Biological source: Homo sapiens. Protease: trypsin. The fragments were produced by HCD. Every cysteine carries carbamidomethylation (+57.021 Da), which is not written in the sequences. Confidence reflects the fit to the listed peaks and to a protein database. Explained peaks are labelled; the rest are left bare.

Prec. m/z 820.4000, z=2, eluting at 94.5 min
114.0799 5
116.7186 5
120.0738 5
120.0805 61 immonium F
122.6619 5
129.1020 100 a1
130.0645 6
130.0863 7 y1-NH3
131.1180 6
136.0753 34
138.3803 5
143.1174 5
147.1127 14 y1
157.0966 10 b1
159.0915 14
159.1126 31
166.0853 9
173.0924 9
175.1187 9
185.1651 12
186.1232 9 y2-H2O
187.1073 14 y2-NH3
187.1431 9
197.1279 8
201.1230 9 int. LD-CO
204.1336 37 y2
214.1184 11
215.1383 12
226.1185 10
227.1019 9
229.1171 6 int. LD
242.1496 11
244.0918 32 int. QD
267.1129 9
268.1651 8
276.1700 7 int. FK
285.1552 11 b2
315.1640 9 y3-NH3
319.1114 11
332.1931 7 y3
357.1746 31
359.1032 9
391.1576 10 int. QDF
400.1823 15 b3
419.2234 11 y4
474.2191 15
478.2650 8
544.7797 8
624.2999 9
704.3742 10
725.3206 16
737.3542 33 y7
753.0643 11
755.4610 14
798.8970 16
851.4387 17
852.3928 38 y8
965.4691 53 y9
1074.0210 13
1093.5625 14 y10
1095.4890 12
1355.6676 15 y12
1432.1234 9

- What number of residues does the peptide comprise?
  14 residues in total.

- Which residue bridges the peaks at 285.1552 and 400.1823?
  For a gap of 115.0271, the match is aspartate (D), with residue mass 115.0269.

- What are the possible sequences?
  (carb)-LQDFKLDFGNSQGK
Match confidence: probable, 90%

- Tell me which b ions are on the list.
  b1, b2 and b3.